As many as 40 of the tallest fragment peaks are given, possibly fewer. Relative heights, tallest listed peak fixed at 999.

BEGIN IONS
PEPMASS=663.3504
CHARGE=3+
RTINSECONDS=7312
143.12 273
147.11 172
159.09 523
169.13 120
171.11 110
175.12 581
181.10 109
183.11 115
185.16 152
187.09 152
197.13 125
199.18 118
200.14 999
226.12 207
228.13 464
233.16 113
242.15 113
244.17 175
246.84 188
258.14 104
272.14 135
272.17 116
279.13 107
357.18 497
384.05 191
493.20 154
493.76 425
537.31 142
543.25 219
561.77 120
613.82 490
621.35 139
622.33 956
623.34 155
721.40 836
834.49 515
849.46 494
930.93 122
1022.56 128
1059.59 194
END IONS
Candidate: [Carbamidomethyl]-GLEWLWSPQIVGLYNR - likely
Observed mass: 1987.029 Da
Peak assignments:
m/z 175.12: y1
m/z 622.33: y5
m/z 721.40: y6
m/z 834.49: y7
m/z 1059.59: y9
m/z 228.13: b2
m/z 357.18: b3
m/z 543.25: b4
m/z 272.14: y2-NH3
m/z 200.14: a2
m/z 143.12: GL-CO internal
m/z 171.11: GL internal
m/z 226.12: PQ internal
m/z 242.15: QI internal
m/z 159.09: imm(W)

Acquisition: Sample species: Homo sapiens. The sample: strain: HBLAK; material: cultured cells; genotype: empty vector control; health: benign urothelial; medium: CnT-Prime epithelial culture medium. Digestion protease: trypsin. Peptides were fragmented with HCD and the spectra were recorded on Q Exactive.